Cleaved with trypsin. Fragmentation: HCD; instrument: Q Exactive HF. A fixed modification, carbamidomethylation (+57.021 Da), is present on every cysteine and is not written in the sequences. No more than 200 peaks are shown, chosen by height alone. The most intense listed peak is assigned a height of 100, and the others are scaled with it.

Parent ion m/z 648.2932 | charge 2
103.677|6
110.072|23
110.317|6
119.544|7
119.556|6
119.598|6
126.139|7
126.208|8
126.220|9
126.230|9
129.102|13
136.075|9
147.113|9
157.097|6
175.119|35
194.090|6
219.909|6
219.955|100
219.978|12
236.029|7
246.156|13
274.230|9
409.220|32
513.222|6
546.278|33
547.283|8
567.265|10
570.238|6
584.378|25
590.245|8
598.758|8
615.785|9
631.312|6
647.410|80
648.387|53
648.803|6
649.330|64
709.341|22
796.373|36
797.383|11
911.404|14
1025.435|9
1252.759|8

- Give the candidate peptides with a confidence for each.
  VGNNDSYHYAR
Confidence: 0.99

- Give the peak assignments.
  110.07 imm(H), 129.10 a2, 136.08 imm(Y), 157.10 b2, 175.12 y1, 246.16 y2, 409.22 y3, 513.22 y8^2+, 546.28 y4, 547.28 y4 iso1, 590.25 y10-NH3^2+, 598.76 y10^2+, 709.34 y5, 796.37 y6, 797.38 y6 iso1, 911.40 y7, 1025.44 y8

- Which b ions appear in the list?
  b2.

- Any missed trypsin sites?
  There are none.